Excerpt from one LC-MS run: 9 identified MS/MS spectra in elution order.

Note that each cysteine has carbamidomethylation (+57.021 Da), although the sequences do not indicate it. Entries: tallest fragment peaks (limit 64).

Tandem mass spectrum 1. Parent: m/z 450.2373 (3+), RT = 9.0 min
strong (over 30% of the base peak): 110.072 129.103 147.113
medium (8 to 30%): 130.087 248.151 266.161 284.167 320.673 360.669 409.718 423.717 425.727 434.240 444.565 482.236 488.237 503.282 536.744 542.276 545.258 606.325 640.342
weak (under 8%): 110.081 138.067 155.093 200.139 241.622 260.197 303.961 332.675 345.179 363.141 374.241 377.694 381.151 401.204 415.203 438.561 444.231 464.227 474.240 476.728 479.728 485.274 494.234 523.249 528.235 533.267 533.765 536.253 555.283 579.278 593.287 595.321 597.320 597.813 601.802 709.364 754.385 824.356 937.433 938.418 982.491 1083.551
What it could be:
1) HKTDLNHENLK, probability 0.99
Chemical formula: C57H93N19O19 | Theoretical neutral mass: 1347.6895 Da | Precursor mass error: +0.4 ppm | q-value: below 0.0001 | Protein match: Creatine kinase M-type (Ckm, P07310) | Protein's organism: Mus musculus
Annotated peaks:
110.072 → imm. H
129.103 → y(1)-H2O
130.087 → y(1)-NH3
147.113 → y(1)
241.622 → b(4) 2+
248.151 → b(2)-H2O
260.197 → y(2)
266.161 → b(2)
320.673 → y(5) 2+
345.179 → internal KTD
363.141 → internal NHE-H2O
374.241 → y(3)
377.694 → y(6) 2+
381.151 → internal NHE
415.203 → b(7)-NH3 2+
423.717 → b(7) 2+
425.727 → y(7)-NH3 2+
434.240 → y(7) 2+
444.231 → precursor-H2O 3+
444.565 → precursor-NH3 3+
464.227 → b(4)-H2O
479.728 → b(8)-NH3 2+
482.236 → b(4)
485.274 → y(4)-H2O
488.237 → b(8) 2+
494.234 → internal LNHE
503.282 → y(4)
533.267 → y(9)-H2O 2+
533.765 → y(9)-NH3 2+
536.253 → b(9)-H2O 2+
536.744 → b(9)-NH3 2+
542.276 → y(9) 2+
545.258 → b(9) 2+
593.287 → b(10)-NH3 2+
595.321 → b(5)
597.320 → y(10)-H2O 2+
597.813 → y(10)-NH3 2+
601.802 → b(10) 2+
606.325 → y(10) 2+
640.342 → y(5)
709.364 → b(6)
754.385 → y(6)
982.491 → y(8)
1083.551 → y(9)

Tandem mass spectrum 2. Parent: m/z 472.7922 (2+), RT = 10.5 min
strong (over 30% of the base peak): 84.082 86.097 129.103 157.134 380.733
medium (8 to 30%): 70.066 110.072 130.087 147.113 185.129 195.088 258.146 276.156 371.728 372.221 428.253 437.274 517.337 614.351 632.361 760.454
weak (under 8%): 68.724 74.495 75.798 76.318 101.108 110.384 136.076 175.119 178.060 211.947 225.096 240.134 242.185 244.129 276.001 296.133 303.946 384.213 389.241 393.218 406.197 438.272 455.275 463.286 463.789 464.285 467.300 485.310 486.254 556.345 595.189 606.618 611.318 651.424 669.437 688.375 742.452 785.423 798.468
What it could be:
1) ALKDKIEK, probability 0.99
Chemical formula: C42H77N11O13 | Theoretical neutral mass: 943.5702 Da | Precursor mass error: -0.4 ppm | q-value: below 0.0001 | Protein match: Endoplasmin (Hsp90b1, P08113) | Protein's organism: Mus musculus
Annotated peaks:
84.082 → imm. K-NH3
86.097 → imm. L/I
101.108 → imm. K
129.103 → y(1)-H2O
130.087 → y(1)-NH3
147.113 → y(1)
157.134 → a(2)
185.129 → b(2)
242.185 → internal LK
244.129 → internal KD
258.146 → y(2)-H2O
276.156 → y(2)
371.728 → y(6)-H2O 2+
372.221 → y(6)-NH3 2+
380.733 → y(6) 2+
389.241 → y(3)
428.253 → b(4)
437.274 → y(7) 2+
463.789 → precursor-H2O 2+
464.285 → precursor-NH3 2+
485.310 → internal LKDK
486.254 → internal DKIE
517.337 → y(4)
556.345 → b(5)
614.351 → y(5)-H2O
632.361 → y(5)
651.424 → b(6)-H2O
669.437 → b(6)
742.452 → y(6)-H2O
760.454 → y(6)
798.468 → b(7)

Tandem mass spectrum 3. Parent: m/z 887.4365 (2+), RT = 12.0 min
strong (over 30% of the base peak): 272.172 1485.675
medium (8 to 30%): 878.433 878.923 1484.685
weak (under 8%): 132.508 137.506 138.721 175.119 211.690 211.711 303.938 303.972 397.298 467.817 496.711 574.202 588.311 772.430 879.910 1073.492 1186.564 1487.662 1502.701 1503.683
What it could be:
1) QKGHHIGAQSVEDDPR, probability 0.90
Chemical formula: C73H116N26O26 | Theoretical neutral mass: 1772.8554 Da | Precursor mass error: +1.7 ppm | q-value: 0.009 | Protein match: Nebulin (Neb, A0A571BF58) | Protein's organism: Mus musculus
Annotated peaks:
175.119 → y(1)
272.172 → y(2)
588.311 → b(5)
878.433 → precursor-H2O 2+
878.923 → precursor-NH3 2+
1073.492 → y(10)
1186.564 → y(11)
1484.685 → b(14)-H2O
1485.675 → b(14)-NH3
1502.701 → b(14)

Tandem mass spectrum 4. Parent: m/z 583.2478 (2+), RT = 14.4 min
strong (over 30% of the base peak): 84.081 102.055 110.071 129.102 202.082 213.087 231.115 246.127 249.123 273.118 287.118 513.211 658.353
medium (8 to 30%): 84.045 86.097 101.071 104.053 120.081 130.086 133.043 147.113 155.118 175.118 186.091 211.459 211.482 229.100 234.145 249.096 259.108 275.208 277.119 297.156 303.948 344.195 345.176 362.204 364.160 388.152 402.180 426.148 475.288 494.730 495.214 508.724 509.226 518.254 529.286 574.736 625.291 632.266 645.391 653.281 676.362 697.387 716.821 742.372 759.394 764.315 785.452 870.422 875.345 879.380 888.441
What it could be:
1) CLQNHPEHM, probability 0.98
Chemical formula: C47H72N16O15S2 | Theoretical neutral mass: 1164.4804 Da | Precursor mass error: +0.5 ppm | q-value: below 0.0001 | Protein match: Glycerol-3-phosphate dehydrogenase [NAD(+)], cytoplasmic (Gpd1, P13707) | Protein's organism: Mus musculus
Annotated peaks:
84.045 → imm. E-H2O
86.097 → imm. L/I
101.071 → imm. Q
102.055 → imm. E
104.053 → imm. M
110.071 → imm. H
133.043 → a(1)
246.127 → a(2)
287.118 → y(2)
364.160 → internal HPE
402.180 → b(3)
508.724 → b(8) 2+
509.226 → b(8) 2+ M+1
513.211 → y(4)
574.736 → precursor-NH3 2+
625.291 → a(5)
632.266 → y(5)-H2O
653.281 → b(5)
764.315 → y(6)
875.345 → y(7)-NH3
879.380 → b(7)

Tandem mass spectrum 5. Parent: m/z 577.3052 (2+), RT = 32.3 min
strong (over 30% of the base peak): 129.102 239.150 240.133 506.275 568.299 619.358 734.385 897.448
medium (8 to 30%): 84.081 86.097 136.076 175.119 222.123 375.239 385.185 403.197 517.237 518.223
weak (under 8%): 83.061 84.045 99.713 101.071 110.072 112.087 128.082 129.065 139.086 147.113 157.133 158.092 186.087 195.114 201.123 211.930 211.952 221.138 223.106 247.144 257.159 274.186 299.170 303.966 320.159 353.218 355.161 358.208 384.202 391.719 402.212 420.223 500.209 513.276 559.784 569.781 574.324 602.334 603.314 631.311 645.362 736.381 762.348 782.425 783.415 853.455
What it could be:
1) QKYDIMTVR, probability 0.99
Chemical formula: C50H84N14O15S | Theoretical neutral mass: 1152.5961 Da | Precursor mass error: -0.2 ppm | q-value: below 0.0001 | Protein match: Isoform B1e16 of Troponin T, fast skeletal muscle (Tnnt3, Q9QZ47-7) | Protein's organism: Mus musculus
Annotated peaks:
84.045 → imm. Q-NH3
84.081 → imm. K-NH3
86.097 → imm. L/I
101.071 → a(1)
112.087 → imm. R-NH3
136.076 → imm. Y
158.092 → y(1)-NH3
175.119 → y(1)
201.123 → internal TV
239.150 → b(2)-H2O
240.133 → b(2)-NH3
257.159 → b(2)
274.186 → y(2)
358.208 → y(3)-NH3
375.239 → y(3)
402.212 → b(3)-H2O
403.197 → b(3)-NH3
420.223 → b(3)
506.275 → y(4)
513.276 → y(8) 2+
517.237 → b(4)-H2O
518.223 → b(4)-NH3
568.299 → precursor-H2O 2+
602.334 → y(5)-NH3
619.358 → y(5)
631.311 → b(5)-NH3
734.385 → y(6)
762.348 → b(6)-NH3
897.448 → y(7)

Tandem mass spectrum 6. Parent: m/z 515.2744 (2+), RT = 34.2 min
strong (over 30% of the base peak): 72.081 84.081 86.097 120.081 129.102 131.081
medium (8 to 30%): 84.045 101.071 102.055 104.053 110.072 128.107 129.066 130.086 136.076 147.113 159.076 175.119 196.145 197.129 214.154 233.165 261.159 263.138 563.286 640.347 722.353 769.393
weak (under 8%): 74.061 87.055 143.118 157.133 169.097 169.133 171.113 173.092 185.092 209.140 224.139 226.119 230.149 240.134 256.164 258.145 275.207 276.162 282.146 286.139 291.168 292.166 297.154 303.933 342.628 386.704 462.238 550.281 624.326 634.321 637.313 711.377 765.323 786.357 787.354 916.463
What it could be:
1) LFEMAYKK, probability 0.99
Chemical formula: C49H76N10O12S | Theoretical neutral mass: 1028.5365 Da | Precursor mass error: -2.2 ppm | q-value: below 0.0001 | Protein match: Stress-70 protein, mitochondrial (Hspa9, P38647) | Protein's organism: Mus musculus
Annotated peaks:
84.045 → imm. E-H2O
84.081 → imm. K-NH3
86.097 → imm. L/I
102.055 → imm. E
104.053 → imm. M
120.081 → imm. F
129.102 → y(1)-H2O
130.086 → y(1)-NH3
136.076 → imm. Y
147.113 → y(1)
233.165 → a(2)
261.159 → b(2)
275.207 → y(2)
640.347 → y(5)
769.393 → y(6)
916.463 → y(7)

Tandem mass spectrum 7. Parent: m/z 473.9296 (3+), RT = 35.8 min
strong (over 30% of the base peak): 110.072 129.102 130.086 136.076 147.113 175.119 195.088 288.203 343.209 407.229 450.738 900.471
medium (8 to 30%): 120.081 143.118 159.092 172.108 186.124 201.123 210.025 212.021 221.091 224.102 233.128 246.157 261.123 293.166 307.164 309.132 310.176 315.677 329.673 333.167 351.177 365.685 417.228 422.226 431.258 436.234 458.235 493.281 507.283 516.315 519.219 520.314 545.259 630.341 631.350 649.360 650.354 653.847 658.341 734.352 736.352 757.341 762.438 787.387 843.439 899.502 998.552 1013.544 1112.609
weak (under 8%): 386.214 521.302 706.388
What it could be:
1) IGHNVHLELPYK, probability 0.99
Chemical formula: C66H102N18O17 | Theoretical neutral mass: 1418.7670 Da | Precursor mass error: -0.0 ppm | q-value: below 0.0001 | Protein match: Titin (Ttn, A2ASS6) | Protein's organism: Mus musculus
Annotated peaks:
110.072 → imm. H
129.102 → y(1)-H2O
130.086 → y(1)-NH3
136.076 → imm. Y
143.118 → a(2)
147.113 → y(1)
195.088 → internal GH
233.128 → internal PY-CO
261.123 → internal PY
309.132 → internal GHN
310.176 → y(2)
329.673 → b(6) 2+
351.177 → internal HNV
386.214 → b(7) 2+
407.229 → y(3)
417.228 → y(10) 3+
436.234 → y(11) 3+
450.738 → b(8) 2+
507.283 → b(9) 2+
520.314 → y(4)
631.350 → y(5)-H2O
649.360 → y(5)
653.847 → y(11) 2+
658.341 → b(6)
762.438 → y(6)
899.502 → y(7)
900.471 → b(8)
998.552 → y(8)
1013.544 → b(9)
1112.609 → y(9)

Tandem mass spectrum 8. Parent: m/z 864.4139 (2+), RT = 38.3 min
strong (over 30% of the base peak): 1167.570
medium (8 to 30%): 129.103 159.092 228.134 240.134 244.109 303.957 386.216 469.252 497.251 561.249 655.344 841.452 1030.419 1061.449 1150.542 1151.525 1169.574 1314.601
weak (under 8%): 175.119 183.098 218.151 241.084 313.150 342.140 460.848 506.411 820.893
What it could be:
1) GIGWM[Oxidation]PNDSVSVNHAK, probability 0.90
Chemical formula: C74H114N22O24S | Theoretical neutral mass: 1726.8097 Da | Precursor mass error: +2.0 ppm | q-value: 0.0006 | Protein match: Nebulin (Neb, A0A571BF58) | Protein's organism: Mus musculus
Annotated peaks:
129.103 → y(1)-H2O
159.092 → imm. W
218.151 → y(2)
228.134 → b(3)
244.109 → internal GW
469.252 → y(4)
497.251 → b(5)-CH4SO
561.249 → b(5)
655.344 → y(6)
841.452 → y(8)
1150.542 → y(11)-NH3
1167.570 → y(11)
1314.601 → y(12)

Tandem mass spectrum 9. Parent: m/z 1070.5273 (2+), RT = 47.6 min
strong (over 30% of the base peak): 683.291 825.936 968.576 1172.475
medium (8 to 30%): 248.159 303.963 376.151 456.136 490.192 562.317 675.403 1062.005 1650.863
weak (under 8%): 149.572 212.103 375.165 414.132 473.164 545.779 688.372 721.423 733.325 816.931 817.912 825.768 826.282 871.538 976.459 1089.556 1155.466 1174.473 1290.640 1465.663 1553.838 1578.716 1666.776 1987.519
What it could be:
1) NPYDPPGRCDPPVISNITK, probability 0.99
Chemical formula: C93H146N26O30S | Theoretical neutral mass: 2139.0419 Da | Precursor mass error: -0.9 ppm | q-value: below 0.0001 | Protein match: Titin (Ttn, A2ASS6) | Protein's organism: Mus musculus
Annotated peaks:
212.103 → b(2)
248.159 → y(2)
375.165 → b(3)
376.151 → internal PYD
473.164 → b(4)-NH3
490.192 → b(4)
562.317 → y(5)
675.403 → y(6)
683.291 → internal PPGRCD
733.325 → b(13) 2+
816.931 → y(15)-H2O 2+
825.936 → y(15) 2+
871.538 → y(8)
968.576 → y(9)
1062.005 → precursor-NH3 2+
1155.466 → b(10)-NH3
1172.475 → b(10)
1465.663 → b(13)
1578.716 → b(14)
1650.863 → y(15)

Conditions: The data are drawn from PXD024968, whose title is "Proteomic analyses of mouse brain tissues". Sampled organism(s): Mus musculus. The digestion used trypsin. Acquisition: HCD on Q Exactive HF.